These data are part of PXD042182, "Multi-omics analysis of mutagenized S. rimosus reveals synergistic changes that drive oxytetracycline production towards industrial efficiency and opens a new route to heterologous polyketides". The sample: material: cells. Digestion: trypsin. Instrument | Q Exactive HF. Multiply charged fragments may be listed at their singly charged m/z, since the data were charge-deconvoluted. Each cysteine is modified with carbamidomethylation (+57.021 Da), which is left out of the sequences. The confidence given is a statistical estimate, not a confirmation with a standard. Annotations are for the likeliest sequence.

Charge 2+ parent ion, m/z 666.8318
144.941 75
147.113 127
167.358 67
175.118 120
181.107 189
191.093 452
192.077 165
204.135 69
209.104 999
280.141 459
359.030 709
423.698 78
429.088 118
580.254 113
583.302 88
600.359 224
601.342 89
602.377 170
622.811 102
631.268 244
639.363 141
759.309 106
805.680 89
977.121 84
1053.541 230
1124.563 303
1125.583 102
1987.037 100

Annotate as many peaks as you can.
209.104 b2, 280.141 b3, 191.093 b2-H2O, 1124.563 y10, 181.107 a2, 147.113 y1, 583.302 y5, 204.135 y2

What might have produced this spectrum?
AHAWNAVNHQGK (very strong)

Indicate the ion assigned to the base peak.
For m/z 209.104, the assignment is b2: the first 2 residues (AH), charge 1+.

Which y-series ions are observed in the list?
y1, y2, y5 and y10.

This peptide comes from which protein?
Tox-PL domain-containing protein (SRIMR7_26315, A0ABY3Z793), residues 1609 to 1620.

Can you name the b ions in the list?
b2 and b3.